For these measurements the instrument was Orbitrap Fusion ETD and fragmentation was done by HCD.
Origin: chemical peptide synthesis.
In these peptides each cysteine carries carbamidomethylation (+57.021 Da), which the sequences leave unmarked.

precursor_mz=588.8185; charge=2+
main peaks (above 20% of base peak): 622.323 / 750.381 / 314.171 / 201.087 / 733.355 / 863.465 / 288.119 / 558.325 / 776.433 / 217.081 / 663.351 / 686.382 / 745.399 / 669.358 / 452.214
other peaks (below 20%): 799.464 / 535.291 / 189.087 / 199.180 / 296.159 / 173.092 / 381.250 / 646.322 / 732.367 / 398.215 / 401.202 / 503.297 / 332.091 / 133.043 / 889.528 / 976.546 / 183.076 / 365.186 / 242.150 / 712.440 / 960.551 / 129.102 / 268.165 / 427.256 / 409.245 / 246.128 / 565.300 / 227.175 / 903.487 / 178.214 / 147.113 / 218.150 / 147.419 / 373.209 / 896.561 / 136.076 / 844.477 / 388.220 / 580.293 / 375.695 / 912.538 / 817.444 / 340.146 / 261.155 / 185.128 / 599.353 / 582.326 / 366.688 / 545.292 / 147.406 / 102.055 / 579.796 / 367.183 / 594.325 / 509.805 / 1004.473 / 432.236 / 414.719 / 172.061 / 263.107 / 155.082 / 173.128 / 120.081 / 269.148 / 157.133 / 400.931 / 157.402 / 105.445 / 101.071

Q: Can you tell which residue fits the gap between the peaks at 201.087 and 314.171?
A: Measured gap 113.084 versus residue mass 113.084: a match to leucine or isoleucine (L/I).

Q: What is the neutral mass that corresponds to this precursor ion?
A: With 1.00728 as the proton mass, (m/z − 1.00728) × 2 = 1175.622 Da.

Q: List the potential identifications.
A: EALIQGLSM(ox)AK - firm, 99%

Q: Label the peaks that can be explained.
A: y1 at 147.11 | y2 at 218.15 | y3 at 365.19 | y4 at 452.21 | y5 at 565.30 | y6 at 622.32 | y7 at 750.38 | y7 2+ at 375.70 | y8 at 863.47 | y8 2+ at 432.24 | y9 at 976.55 | b2 at 201.09 | b3 at 314.17 | b4 at 427.26 | y1-H2O at 129.10 | y4-CH4SO at 388.22 | y6-CH4SO at 558.33 | y7-CH4SO at 686.38 | y7-H2O at 732.37 | y7-NH3 at 733.36 | y7-H2O 2+ at 366.69 | y7-NH3 2+ at 367.18 | y8-CH4SO at 799.46 | y9-CH4SO at 912.54 | b2-H2O at 183.08 | b3-H2O at 296.16 | b4-H2O at 409.25 | b6-H2O at 594.33 | a1 at 102.06 | a2 at 173.09 | AL-CO internal at 157.13 | AL internal at 185.13 | LI-CO internal at 199.18 | LI internal at 227.18 | IQ internal at 242.15 | imm. Q at 101.07